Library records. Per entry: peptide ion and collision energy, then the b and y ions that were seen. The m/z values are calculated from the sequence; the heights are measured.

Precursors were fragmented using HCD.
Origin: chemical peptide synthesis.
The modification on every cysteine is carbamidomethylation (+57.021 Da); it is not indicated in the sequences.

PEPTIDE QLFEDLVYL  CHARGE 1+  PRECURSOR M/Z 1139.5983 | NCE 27
[242.1499, 120] b2|[295.1652, 40] y2|[389.2183, 130] b3
[394.2336, 10] y3|[518.2609, 160] b4|[633.2878, 390] b5
[746.3719, 869] b6|[845.4404, 999] b7|[898.4557, 20] y7
[1008.5037, 300] b8

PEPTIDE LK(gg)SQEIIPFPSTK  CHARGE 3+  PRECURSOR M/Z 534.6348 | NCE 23
[338.6869, 310] y6(2+)|[350.6848, 40] b5(2+)|[395.2289, 40] y7(2+)
[407.2269, 180] b6(2+)|[432.2453, 90] y4|[463.7689, 70] b7(2+)
[571.3198, 20] b4|[579.3137, 30] y5|[676.3665, 999] y6
[700.3624, 280] b5|[789.4505, 100] y7|[813.4465, 589] b6
[902.5346, 10] y8|[926.5306, 120] b7

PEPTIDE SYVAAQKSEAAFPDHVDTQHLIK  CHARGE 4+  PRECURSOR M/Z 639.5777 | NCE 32
[147.1128, 91] y1|[251.1026, 999] b2|[260.1969, 141] y2
[350.1711, 192] b3|[373.2809, 61] y3|[421.2082, 71] b4
[434.8982, 20] y11(3+)|[492.2453, 20] b5|[510.3398, 30] y4
[545.8038, 262] y9(2+)|[603.3173, 20] y10(2+)|[606.2882, 20] b17(3+)
[646.0023, 81] y17(3+)|[651.8437, 525] y11(2+)|[688.6885, 71] y18(3+)
[712.3675, 272] y19(3+)|[725.3779, 232] y12(2+)|[736.0466, 737] y20(3+)
[739.4461, 101] y6|[760.8964, 111] y13(2+)|[769.0693, 656] y21(3+)
[796.4150, 192] y14(2+)|[854.4730, 262] y7|[860.9363, 91] y15(2+)
[904.4523, 575] y16(2+)|[953.5414, 192] y8|[968.4998, 282] y17(2+)
[1090.6003, 71] y9|[1205.6273, 30] y10|[1302.6801, 192] y11

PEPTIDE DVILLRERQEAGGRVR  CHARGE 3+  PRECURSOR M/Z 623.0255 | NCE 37
[175.1190, 777] y1|[215.1026, 999] b2|[274.1874, 111] y2
[308.1879, 278] y6(2+)|[328.1867, 611] b3|[436.7385, 55] y8(2+)
[441.2708, 111] b4|[498.3035, 389] b8(2+)|[514.7891, 222] y9(2+)
[544.3314, 111] y5|[562.3328, 55] b9(2+)|[615.3685, 278] y6
[626.8541, 333] b10(2+)|[690.8834, 55] b12(2+)|[710.4559, 55] b6
[713.9029, 111] y12(2+)|[744.4111, 166] y7|[770.4449, 111] y13(2+)
[839.4985, 111] b7|[872.4697, 111] y8

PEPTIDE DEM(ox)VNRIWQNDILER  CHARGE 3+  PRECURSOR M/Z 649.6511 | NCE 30
[175.1190, 200] y1|[245.0768, 330] b2|[304.1616, 110] y2
[381.1660, 220] b6(2+)|[392.1122, 360] b3|[417.2456, 310] y3
[437.7080, 10] b7(2+)|[491.1806, 20] b4|[530.3297, 380] y4
[530.7477, 50] b8(2+)|[537.2723, 50] y8(2+)|[594.7770, 50] b9(2+)
[645.3566, 260] y5|[671.8649, 140] y10(2+)|[728.8864, 849] y11(2+)
[759.3995, 659] y6|[761.3246, 160] b6|[778.4206, 999] y12(2+)
[851.9383, 629] y13(2+)|[874.4088, 340] b7|[887.4581, 400] y7
[1060.4880, 120] b8|[1073.5375, 190] y8|[1186.6215, 20] y9
[1188.5466, 20] b9

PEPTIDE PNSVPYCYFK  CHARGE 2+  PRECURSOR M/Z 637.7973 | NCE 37
[147.1128, 130] y1|[212.1030, 579] b2|[294.1812, 170] y2
[299.1350, 559] b3|[398.2034, 30] b4|[439.1993, 30] y6(2+)
[457.2445, 190] y3|[617.2752, 350] y4|[658.3195, 10] b6
[780.3385, 150] y5|[877.3913, 999] y6|[976.4597, 70] y7
[1063.4917, 90] y8|[1177.5347, 80] y9

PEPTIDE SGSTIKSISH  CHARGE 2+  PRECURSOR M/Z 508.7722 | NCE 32
[145.0608, 180] b2|[156.0768, 999] y1|[232.0928, 80] b3
[243.1088, 390] y2|[333.1405, 130] b4|[342.7056, 50] y6(2+)
[356.1928, 60] y3|[393.2294, 140] y7(2+)|[436.7455, 230] y8(2+)
[443.2249, 270] y4|[446.2245, 70] b5|[465.2562, 200] y9(2+)
[571.3198, 539] y5|[574.3195, 30] b6|[661.3515, 120] b7
[684.4039, 230] y6|[774.4356, 90] b8|[785.4516, 120] y7
[861.4677, 180] b9|[872.4836, 60] y8

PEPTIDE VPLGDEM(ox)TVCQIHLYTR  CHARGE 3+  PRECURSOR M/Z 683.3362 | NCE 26
[197.1284, 333] b2|[310.2125, 133] b3|[345.1901, 133] y5(2+)
[439.2299, 200] y3|[545.7767, 133] y8(2+)|[552.3140, 200] y4
[595.3110, 67] y9(2+)|[645.8348, 67] y10(2+)|[689.3729, 400] y5
[719.3525, 133] y11(2+)|[748.8472, 67] b13(2+)|[783.8738, 133] y12(2+)
[802.4570, 133] y6|[805.3893, 67] b14(2+)|[841.3873, 200] y13(2+)
[859.3866, 67] b8|[869.8980, 999] y14(2+)|[926.4400, 799] y15(2+)
[930.5156, 133] y7|[958.4550, 133] b9|[974.9664, 266] y16(2+)
[1090.5463, 266] y8

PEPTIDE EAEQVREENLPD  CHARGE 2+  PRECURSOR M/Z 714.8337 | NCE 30
[201.0870, 20] b2|[231.0975, 999] y2|[344.1816, 40] y3
[543.2465, 50] b9(2+)|[599.7886, 20] b10(2+)|[713.3577, 20] b6
[842.4003, 10] b7|[872.4108, 30] y7|[971.4429, 50] b8
[1085.4858, 150] b9|[1198.5698, 420] b10|[1228.5804, 10] y10

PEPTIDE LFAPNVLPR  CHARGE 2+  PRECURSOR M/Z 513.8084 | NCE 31
[175.1190, 20] y1|[261.1598, 599] b2|[272.1717, 110] y2
[332.1969, 90] b3|[348.2136, 689] y6(2+)|[383.7321, 130] y7(2+)
[385.2558, 130] y3|[484.3242, 130] y4|[598.3671, 200] y5
[695.4199, 999] y6|[766.4570, 609] y7|[913.5254, 120] y8

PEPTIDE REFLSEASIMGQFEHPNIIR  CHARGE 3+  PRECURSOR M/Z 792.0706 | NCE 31
[175.1190, 290] y1|[288.2030, 70] y2|[375.2245, 190] y6(2+)
[401.2871, 20] y3|[417.2112, 80] b7(2+)|[460.7273, 90] b8(2+)
[513.2800, 110] y8(2+)|[546.3035, 80] b4|[582.7896, 30] b10(2+)
[605.8200, 120] y10(2+)|[611.3002, 40] b11(2+)|[612.3828, 999] y5
[633.3355, 30] b5|[671.3403, 110] y11(2+)|[749.4417, 460] y6
[762.3781, 150] b6|[806.9169, 30] y14(2+)|[833.4152, 190] b7
[878.4843, 290] y7|[881.9145, 190] b15(2+)|[920.4472, 400] b8
[1025.5527, 360] y8|[1033.5312, 450] b9|[1044.0044, 40] b18(2+)
[1153.6113, 130] y9|[1164.5718, 140] b10|[1210.6327, 360] y10
[1221.5933, 150] b11|[1341.6732, 180] y11|[1349.6519, 80] b12
[1625.7628, 110] b14

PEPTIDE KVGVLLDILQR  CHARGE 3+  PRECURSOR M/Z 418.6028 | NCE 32
[175.1190, 330] y1|[208.6344, 40] y3(2+)|[228.1707, 20] b2
[265.1765, 20] y4(2+)|[303.1775, 440] y2|[379.2320, 10] y6(2+)
[384.2605, 220] b4|[416.2616, 999] y3|[497.3446, 559] b5
[529.3456, 480] y4|[610.4286, 80] b6|[644.3726, 729] y5
[725.4556, 340] b7|[757.4567, 80] y6|[838.5397, 40] b8